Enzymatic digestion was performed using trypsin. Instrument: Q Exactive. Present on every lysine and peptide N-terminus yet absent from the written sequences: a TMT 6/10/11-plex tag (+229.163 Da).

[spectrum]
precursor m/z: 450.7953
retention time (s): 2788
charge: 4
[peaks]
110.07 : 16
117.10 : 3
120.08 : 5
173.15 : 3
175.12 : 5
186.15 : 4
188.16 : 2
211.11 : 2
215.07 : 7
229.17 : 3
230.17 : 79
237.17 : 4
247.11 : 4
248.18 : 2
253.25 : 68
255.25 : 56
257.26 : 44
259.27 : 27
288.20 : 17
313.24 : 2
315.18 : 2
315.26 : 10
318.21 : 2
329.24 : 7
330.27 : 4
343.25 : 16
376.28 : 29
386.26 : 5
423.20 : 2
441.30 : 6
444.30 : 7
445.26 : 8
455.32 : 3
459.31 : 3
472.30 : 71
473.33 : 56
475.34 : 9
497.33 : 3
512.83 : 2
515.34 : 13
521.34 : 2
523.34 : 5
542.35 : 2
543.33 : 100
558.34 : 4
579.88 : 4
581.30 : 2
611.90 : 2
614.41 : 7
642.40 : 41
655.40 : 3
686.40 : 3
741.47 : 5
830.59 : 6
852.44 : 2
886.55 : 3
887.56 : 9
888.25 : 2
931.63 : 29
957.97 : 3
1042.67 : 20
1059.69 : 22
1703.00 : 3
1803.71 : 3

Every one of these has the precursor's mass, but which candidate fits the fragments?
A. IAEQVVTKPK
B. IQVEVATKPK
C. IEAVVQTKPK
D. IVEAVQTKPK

C, which is IEAVVQTKPK. Count of matched b and y ions: 7 for A, 6 for B, 12 for C and 10 for D.

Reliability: 0.99
Peaks accounted for: 230.17 (whole tag); 237.17 (y2++); 315.26 (a1); 343.25 (b1); 376.28 (y1); 441.30 (internal TK-H2O); 444.30 (a2); 455.32 (y2-H2O); 459.31 (internal TK); 472.30 (b2); 473.33 (y2); 515.34 (a3); 521.34 (y5-H2O++); 543.33 (b3); 579.88 (y6++); 614.41 (a4); 642.40 (b4); 741.47 (b5); 830.59 (y3); 931.63 (y4); 1042.67 (y5-NH3); 1059.69 (y5)